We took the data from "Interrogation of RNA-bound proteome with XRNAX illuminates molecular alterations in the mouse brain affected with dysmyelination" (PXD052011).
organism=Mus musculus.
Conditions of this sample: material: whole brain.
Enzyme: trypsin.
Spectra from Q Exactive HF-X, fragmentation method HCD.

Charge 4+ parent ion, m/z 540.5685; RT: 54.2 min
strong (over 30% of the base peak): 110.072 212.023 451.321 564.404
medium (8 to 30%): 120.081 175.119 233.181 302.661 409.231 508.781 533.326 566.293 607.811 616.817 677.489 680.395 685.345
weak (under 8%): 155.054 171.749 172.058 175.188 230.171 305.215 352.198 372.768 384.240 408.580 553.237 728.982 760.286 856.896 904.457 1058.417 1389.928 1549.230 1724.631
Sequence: [TMTpro]-LDFHAQDTHLILK[TMTpro]
Assignment confidence: 0.99
Modifications: a TMTpro tag on the N-terminus and a TMTpro tag on K13
Calculated monoisotopic mass: 2158.2396 Da
Matched intensity: 64%
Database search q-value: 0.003
Protein's organism: Mus musculus
Neutral mass: 2158.245 Da
Identified fragments: 110.072 is imm(H) | 120.081 is imm(F) | 305.215 is intact tag | 352.198 is internal THL | 409.231 is b4++ | 451.321 is y1 | 508.781 is b6++ | 533.326 is b2 | 564.404 is y2 | 566.293 is b7++ | 607.811 is b8-H2O++ | 616.817 is b8++ | 677.489 is y3 | 680.395 is b3 | 685.345 is b9++